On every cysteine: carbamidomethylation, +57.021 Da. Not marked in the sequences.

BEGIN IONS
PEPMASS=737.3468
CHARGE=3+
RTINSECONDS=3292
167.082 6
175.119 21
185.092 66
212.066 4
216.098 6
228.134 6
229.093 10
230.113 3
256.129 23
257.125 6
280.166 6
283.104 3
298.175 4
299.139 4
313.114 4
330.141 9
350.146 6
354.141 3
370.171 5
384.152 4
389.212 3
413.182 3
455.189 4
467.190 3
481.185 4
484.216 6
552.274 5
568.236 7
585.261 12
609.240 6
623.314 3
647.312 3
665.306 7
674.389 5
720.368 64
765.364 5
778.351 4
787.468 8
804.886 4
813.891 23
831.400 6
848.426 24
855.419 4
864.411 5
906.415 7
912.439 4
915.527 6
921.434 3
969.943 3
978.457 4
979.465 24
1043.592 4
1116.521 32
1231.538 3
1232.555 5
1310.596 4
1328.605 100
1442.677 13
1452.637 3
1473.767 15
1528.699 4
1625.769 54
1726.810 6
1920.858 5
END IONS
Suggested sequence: [Acetyl]-AAANNTPSLPDHMQPAYVDR (high)
PTMs: acetylation on the N-terminus | Backbone bonds with an ion: 16 of 19 | Protein match: L-2,4-diaminobutyrate decarboxylase (SMACR_03218, A0A8S9A2H7) | Location: 2-21
Matched peaks:
  1328.605 y11+
  185.092 b2+
  720.368 y6+
  1625.769 y14+
  1116.521 y9+
  979.465 b10+
  848.426 y7+
  256.129 b3+
  175.119 y1+
  585.261 b6+
  229.093 internal NN
  330.141 internal NNT
  568.236 b6-NH3+
  228.134 a3+
  831.400 y7-NH3+
  167.082 b2-H2O+
  1726.810 y15+
  280.166 internal PSL-H2O
  216.098 internal NT
  609.240 internal PDHMQ
  350.146 internal PDH
  484.216 b5+
  257.125 internal AAN
  552.274 y4+
  370.171 b4+
  1920.858 b18+
  864.411 b9-H2O+
  804.886 y14-NH3++
  1528.699 y13+
  1310.596 y11-H2O+
  481.185 internal PDHM
  298.175 internal PSL
  623.314 y5+
  1231.538 y10+
  389.212 y3+
  647.312 internal PSLPDH
  467.190 b5-NH3+

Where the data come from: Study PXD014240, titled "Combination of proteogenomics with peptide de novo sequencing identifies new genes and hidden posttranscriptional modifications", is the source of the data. The sample derives from Sordaria macrospora. Experimental condition: strain: R19027 (wild type); genotype: wild type; genome: PRJNA391581; material: mycelium; time: 7 days; medium: BMM liquid medium; method: trypsin digestion, pH 8. Proteolysis was carried out with trypsin.